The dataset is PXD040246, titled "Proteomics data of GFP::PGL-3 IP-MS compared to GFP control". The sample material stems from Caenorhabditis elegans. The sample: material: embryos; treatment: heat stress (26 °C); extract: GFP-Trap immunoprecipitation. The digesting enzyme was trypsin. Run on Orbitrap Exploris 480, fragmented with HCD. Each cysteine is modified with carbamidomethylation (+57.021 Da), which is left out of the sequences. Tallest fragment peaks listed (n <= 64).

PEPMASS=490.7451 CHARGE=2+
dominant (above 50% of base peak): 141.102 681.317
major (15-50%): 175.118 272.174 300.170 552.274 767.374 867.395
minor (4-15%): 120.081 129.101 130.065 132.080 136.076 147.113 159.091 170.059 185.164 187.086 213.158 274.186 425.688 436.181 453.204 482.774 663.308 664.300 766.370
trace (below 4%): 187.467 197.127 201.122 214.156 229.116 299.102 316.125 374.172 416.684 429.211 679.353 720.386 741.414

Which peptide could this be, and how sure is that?
LWEVYDR, probability 99%

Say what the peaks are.
Y immonium	136.076
W immonium	159.091
y1	175.118
internal EV-CO	201.122
internal EV	229.116
a2	272.174
b2	300.170
internal WE	316.125
y6-NH3^2	425.688
b3	429.211
y3-NH3	436.181
y3	453.204
y4	552.274
y5-H2O	663.308
y5	681.317
y6	867.395

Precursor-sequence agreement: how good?
By calculation the m/z is 490.7454, which means an error of -0.7 ppm.

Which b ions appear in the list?
b2 and b3.

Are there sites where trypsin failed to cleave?
None were missed.